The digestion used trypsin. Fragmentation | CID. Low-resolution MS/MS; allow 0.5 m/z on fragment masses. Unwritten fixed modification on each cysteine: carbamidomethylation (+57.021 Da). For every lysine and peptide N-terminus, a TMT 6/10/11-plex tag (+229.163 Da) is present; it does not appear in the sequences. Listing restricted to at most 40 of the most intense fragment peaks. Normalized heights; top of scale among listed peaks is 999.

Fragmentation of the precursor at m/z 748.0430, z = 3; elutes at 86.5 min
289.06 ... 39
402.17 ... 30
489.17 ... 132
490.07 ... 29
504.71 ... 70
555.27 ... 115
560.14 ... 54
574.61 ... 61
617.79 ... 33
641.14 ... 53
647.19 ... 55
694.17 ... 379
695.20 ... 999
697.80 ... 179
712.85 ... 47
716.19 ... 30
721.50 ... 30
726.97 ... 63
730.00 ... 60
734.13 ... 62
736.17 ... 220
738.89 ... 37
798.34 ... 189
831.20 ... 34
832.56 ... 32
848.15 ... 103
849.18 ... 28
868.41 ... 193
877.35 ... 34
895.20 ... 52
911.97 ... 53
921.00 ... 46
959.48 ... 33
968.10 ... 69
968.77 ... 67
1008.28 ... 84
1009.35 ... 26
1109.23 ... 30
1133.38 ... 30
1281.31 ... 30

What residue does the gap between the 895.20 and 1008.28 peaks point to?
The match is leucine or isoleucine (L/I): gap 113.08, residue mass 113.08.

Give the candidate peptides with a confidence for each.
QSESSFITGDINSSASLNR
Chance of being right: 99%

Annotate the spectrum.
868.41 [b15-H2O++], 798.34 [b13++], 697.80 [b11++], 489.17 [y4], 555.27 [b8++], 848.15 [y8], 1008.28 [b7], 734.13 [y7], 574.61 [b9-H2O++], 647.19 [y6], 560.14 [y5], 911.97 [b16-H2O++], 641.14 [b10++], 895.20 [b6], 921.00 [b16++], 289.06 [y2], 738.89 [y14-H2O++], 831.20 [y8-NH3], 617.79 [y12++], 402.17 [y3], 1133.38 [y11], 716.19 [y7-H2O], 1281.31 [b10], 1109.23 [b8], 490.07 [y4 iso1], 849.18 [y8 iso1], 1009.35 [b7 iso1]